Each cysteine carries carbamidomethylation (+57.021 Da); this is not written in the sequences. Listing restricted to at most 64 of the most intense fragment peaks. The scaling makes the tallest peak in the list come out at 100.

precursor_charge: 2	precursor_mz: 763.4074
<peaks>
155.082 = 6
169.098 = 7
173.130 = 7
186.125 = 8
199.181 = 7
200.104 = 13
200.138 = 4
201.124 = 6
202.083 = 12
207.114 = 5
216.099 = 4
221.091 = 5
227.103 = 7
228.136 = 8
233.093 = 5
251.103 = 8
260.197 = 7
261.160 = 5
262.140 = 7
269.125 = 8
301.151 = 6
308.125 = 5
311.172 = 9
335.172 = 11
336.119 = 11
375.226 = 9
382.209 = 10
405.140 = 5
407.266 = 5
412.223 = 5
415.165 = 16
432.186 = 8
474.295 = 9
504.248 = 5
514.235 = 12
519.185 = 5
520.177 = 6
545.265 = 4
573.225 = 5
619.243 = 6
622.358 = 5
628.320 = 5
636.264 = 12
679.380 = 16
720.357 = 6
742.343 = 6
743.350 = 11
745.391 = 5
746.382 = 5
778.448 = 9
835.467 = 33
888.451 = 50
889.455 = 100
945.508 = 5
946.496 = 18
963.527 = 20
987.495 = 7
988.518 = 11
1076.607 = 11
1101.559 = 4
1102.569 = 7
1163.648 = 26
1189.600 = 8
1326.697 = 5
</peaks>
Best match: AGAYSIQGVGSQFIK [firm]
Modifications: none; Chemical formula: C69H108N18O21; Calculated monoisotopic mass: 1524.7936 Da; Bonds covered: 10 of 14; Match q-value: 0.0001; Observed mass: 1524.800 Da; Residues the ladder does not order: A1-A3, S11-Q12, I14-K15
Matched peaks: 200.104 b3, 260.197 y2, 301.151 GVGS internal, 407.266 y3, 432.186 b5-H2O, 622.358 y5, 679.380 y6, 778.448 y7, 835.467 y8, 945.508 y9-H2O, 946.496 y9-NH3, 963.527 y9, 1076.607 y10, 1163.648 y11, 1326.697 y12
Probable second peptide in the scan: DGYSNVPAMDVLDK, 2+, precursor 762.36. Ions: 262.140 y2, 336.119 b3, 375.226 y3, 474.295 y4, 636.264 b6, 720.357 y6, 888.451 y8, 1101.559 y10

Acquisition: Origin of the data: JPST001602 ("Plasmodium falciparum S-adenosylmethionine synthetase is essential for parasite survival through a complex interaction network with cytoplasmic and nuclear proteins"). Experimental condition: organism: Plasmodium falciparum; strain: NF54; extract: streptavidin pull-down of biotinylated proteins; method: nanoLC-MS/MS Orbitrap Exploris 480 DDA positive mode. Protein digestion was performed with trypsin. These are HCD spectra.